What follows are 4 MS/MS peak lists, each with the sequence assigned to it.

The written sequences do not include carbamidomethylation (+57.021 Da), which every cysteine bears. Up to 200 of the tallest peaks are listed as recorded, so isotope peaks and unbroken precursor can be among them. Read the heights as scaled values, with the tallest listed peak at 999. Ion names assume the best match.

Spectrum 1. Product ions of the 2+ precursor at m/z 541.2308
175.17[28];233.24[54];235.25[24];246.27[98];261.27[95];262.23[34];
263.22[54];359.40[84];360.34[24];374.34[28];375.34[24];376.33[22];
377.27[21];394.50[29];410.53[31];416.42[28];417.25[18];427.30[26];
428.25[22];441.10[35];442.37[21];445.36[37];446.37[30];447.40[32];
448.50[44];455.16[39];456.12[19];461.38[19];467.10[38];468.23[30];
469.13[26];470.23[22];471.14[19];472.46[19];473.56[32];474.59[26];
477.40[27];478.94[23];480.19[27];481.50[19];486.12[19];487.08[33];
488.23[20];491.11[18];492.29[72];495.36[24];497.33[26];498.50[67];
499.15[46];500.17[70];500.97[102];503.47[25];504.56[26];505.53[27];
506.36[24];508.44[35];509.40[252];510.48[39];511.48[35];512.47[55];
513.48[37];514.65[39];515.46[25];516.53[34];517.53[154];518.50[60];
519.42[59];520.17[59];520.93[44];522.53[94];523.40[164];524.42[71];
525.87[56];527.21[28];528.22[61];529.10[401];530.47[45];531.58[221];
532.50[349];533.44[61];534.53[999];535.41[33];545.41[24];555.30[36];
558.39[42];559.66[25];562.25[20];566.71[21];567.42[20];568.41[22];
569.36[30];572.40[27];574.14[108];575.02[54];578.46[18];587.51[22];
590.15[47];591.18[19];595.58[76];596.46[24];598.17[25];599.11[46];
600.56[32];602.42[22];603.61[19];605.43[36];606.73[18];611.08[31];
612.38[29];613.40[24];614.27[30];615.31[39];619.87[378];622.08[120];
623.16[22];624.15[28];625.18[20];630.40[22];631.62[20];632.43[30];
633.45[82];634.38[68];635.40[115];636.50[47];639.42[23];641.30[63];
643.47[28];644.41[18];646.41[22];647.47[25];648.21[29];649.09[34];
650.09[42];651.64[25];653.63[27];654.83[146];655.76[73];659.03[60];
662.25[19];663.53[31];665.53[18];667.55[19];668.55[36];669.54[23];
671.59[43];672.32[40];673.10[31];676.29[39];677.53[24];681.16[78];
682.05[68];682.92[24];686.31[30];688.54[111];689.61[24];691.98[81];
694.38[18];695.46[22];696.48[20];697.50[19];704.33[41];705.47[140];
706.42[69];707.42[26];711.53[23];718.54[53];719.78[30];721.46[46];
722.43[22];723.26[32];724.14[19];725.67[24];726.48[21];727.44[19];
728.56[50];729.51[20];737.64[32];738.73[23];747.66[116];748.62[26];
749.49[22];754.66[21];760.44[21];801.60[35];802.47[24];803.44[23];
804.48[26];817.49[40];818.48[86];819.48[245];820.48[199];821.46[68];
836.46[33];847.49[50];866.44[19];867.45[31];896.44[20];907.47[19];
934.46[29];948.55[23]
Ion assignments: 175.17 [y1], 246.27 [y2], 359.40 [y3], 705.47 [y5], 819.48 [y6], 263.22 [b2], 836.46 [b6], 818.48 [b6-H2O], 532.50 [precursor-H2O 2+], 360.34 [y3 iso1]
Sequences that fit:
- M(ox)DNCWLAR | 90%
Molecular formula: C44H68N14O14S2 | Precursor mass error: -1.0 ppm | Explained intensity: 11% | Bonds covered: 5 of 7 | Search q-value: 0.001

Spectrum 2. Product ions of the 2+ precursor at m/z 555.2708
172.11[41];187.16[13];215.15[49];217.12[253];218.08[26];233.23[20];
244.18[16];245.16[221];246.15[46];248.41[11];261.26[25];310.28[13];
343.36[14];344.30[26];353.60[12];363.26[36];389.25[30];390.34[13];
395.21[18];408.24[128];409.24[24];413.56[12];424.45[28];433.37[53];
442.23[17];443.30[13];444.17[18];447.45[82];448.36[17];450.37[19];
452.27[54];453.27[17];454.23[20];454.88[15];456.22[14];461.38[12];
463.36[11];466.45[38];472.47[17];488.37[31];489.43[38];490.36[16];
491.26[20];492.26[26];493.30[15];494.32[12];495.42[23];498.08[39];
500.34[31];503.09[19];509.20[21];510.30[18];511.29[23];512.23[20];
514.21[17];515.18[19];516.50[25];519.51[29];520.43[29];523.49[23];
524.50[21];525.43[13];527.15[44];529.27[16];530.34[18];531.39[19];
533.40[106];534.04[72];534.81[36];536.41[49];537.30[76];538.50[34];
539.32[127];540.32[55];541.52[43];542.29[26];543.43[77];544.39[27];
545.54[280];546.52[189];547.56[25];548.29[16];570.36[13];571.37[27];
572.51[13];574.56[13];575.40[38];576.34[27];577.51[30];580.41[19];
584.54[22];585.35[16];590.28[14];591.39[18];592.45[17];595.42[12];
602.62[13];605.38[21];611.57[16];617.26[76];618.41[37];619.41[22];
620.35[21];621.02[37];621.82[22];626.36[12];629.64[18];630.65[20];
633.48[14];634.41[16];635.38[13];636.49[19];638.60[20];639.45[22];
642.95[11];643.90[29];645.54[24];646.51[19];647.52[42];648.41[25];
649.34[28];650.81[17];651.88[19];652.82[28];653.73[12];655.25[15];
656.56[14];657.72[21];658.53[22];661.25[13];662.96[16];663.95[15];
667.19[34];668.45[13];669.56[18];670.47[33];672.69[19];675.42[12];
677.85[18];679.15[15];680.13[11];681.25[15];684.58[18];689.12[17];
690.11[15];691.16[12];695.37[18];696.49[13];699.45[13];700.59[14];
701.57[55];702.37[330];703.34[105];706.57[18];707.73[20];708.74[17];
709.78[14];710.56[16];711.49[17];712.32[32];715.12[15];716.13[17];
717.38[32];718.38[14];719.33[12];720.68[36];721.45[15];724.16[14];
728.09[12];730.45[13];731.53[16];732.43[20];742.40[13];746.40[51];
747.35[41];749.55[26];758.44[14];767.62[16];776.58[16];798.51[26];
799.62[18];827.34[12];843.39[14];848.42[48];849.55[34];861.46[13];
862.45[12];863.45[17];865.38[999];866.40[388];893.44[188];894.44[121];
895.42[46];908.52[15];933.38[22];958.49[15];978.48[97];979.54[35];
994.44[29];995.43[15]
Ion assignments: 452.27 [y4], 539.32 [y5], 702.37 [y6], 865.38 [y7], 978.48 [y8], 245.16 [b2], 408.24 [b3], 571.37 [b4], 848.42 [y7-NH3], 217.12 [a2], 409.24 [b3 iso1], 453.27 [y4 iso1], 540.32 [y5 iso1], 572.51 [b4 iso1], 703.34 [y6 iso1], 849.55 [y7-NH3 iso1], 866.40 [y7 iso1], 979.54 [y8 iso1]
Sequences that fit:
- MLYYSGFTK | 98%
Molecular formula: C53H76N10O14S | Precursor mass error: +0.7 ppm | Explained intensity: 37% | Bonds covered: 5 of 8 | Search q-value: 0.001

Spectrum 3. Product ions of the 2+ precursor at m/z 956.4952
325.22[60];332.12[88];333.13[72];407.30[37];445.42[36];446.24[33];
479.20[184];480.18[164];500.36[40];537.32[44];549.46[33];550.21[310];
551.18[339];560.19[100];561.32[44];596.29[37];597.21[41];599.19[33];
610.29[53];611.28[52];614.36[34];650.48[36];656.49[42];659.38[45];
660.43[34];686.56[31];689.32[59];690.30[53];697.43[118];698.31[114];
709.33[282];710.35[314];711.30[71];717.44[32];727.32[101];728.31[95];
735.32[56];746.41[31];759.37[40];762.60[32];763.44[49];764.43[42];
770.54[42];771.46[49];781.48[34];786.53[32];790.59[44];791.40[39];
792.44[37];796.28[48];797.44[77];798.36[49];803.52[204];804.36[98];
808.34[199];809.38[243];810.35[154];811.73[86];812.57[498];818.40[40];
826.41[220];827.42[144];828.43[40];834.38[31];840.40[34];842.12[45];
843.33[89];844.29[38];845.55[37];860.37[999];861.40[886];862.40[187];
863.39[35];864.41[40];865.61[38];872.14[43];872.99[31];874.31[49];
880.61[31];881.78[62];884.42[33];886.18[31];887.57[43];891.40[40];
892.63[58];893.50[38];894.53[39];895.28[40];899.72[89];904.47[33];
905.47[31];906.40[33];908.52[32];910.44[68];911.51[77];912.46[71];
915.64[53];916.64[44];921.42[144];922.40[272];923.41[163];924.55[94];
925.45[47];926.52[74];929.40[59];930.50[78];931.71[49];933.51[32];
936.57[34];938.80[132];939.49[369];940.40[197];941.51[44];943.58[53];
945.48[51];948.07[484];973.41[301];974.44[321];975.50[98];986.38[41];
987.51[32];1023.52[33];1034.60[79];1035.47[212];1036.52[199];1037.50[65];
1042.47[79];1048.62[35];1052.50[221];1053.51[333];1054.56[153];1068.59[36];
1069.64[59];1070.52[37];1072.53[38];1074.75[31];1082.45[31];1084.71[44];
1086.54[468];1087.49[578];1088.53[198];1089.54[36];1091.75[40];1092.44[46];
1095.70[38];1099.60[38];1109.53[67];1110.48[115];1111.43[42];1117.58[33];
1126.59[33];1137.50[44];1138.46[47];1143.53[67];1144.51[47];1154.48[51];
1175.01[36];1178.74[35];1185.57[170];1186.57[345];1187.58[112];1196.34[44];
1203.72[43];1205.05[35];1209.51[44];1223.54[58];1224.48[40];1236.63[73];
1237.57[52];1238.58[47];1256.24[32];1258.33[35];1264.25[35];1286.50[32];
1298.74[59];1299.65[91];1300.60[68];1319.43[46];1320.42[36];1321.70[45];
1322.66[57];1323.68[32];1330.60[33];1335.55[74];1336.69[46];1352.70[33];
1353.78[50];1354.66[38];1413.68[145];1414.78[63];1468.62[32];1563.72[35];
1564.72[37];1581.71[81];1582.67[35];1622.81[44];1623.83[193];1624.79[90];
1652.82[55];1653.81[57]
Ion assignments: 332.12 [y3], 560.19 [y5], 689.32 [y6], 860.37 [y8], 973.41 [y9], 1086.54 [y10], 1185.57 [y11], 1298.74 [y12], 727.32 [b6], 826.41 [b7], 939.49 [b8], 1052.50 [b9], 1109.53 [b10], 1223.54 [b11], 1352.70 [b12], 843.33 [y8-NH3], 596.29 [b5-H2O], 597.21 [b5-NH3], 709.33 [b6-H2O], 710.35 [b6-NH3], 808.34 [b7-H2O], 809.38 [b7-NH3], 921.42 [b8-H2O], 922.40 [b8-NH3], 1034.60 [b9-H2O], 1035.47 [b9-NH3], 1563.72 [b14-NH3], 1623.83 [a15], 561.32 [y5 iso1], 711.30 [b6-NH3 iso1], 810.35 [b7-NH3 iso1], 827.42 [b7 iso1], 844.29 [y8-NH3 iso1], 923.41 [b8-NH3 iso1], 940.40 [b8 iso1], 1224.48 [b11 iso1], 1564.72 [b14-NH3 iso1]
Sequences that fit:
- ECPLNLVLLGNEDLANK | 99%
Molecular formula: C82H138N22O28S | Precursor mass error: -0.7 ppm | Explained intensity: 33% | Bonds covered: 9 of 16 | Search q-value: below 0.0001

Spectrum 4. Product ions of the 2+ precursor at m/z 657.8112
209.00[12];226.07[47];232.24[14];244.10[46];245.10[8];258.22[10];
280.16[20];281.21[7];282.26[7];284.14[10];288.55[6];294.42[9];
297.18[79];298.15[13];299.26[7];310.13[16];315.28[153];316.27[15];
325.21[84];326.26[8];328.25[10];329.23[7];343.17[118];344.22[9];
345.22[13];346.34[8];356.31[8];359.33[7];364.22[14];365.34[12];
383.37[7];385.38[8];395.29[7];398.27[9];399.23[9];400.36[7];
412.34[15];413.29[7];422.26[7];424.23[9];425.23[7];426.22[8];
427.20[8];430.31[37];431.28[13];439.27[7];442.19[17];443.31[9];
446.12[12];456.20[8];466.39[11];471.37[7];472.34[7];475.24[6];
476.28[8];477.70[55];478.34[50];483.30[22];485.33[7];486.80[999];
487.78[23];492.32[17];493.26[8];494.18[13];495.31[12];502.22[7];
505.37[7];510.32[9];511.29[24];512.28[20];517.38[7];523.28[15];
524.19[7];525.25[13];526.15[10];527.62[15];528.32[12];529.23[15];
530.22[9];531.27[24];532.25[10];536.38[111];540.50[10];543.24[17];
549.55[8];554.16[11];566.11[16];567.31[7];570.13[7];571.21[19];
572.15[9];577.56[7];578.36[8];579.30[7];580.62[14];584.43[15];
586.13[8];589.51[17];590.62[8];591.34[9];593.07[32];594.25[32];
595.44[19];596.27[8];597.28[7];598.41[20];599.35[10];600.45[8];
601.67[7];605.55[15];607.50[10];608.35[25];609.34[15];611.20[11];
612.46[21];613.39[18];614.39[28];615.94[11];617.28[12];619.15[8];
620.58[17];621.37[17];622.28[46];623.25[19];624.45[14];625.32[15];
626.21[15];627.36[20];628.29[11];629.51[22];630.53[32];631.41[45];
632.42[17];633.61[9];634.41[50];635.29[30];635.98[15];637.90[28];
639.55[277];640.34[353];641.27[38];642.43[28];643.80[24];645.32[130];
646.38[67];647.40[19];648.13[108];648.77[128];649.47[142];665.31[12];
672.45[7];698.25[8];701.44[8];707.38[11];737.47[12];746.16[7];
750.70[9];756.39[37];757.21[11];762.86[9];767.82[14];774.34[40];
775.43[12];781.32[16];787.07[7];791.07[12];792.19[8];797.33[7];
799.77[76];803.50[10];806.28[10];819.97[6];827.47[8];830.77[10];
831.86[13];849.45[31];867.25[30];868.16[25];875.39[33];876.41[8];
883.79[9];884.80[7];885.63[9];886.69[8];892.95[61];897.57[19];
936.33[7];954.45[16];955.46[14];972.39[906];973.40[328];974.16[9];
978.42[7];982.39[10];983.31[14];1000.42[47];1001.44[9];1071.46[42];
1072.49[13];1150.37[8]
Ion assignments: 315.28 [y3], 430.31 [y4], 531.27 [y5], 645.32 [y6], 774.34 [y7], 875.39 [y8], 972.39 [y9], 486.80 [y9 2+], 1071.46 [y10], 536.38 [y10 2+], 244.10 [b2], 343.17 [b3], 1000.42 [b9], 297.18 [y3-H2O], 627.36 [y6-H2O], 226.07 [b2-H2O], 325.21 [b3-H2O], 648.77 [precursor-H2O 2+], 431.28 [y4 iso1], 532.25 [y5 iso1], 628.29 [y6-H2O iso1], 646.38 [y6 iso1], 775.43 [y7 iso1], 876.41 [y8 iso1], 973.40 [y9 iso1], 1001.44 [b9 iso1], 1072.49 [y10 iso1]
Sequences that fit:
- ENVPTENTDPAK | 99%
Molecular formula: C54H87N15O23 | Precursor mass error: -1.6 ppm | Explained intensity: 51% | Bonds covered: 8 of 11 | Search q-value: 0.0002

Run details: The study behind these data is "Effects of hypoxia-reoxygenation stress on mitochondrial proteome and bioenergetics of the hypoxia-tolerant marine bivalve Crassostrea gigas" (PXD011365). Organism(s): Magallana gigas. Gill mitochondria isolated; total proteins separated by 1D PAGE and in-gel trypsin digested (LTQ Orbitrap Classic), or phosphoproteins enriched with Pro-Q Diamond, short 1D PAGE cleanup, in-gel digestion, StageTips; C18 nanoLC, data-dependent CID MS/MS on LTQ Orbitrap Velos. Proteins were digested with trypsin. Low-resolution MS/MS; allow 0.5 m/z on fragment masses.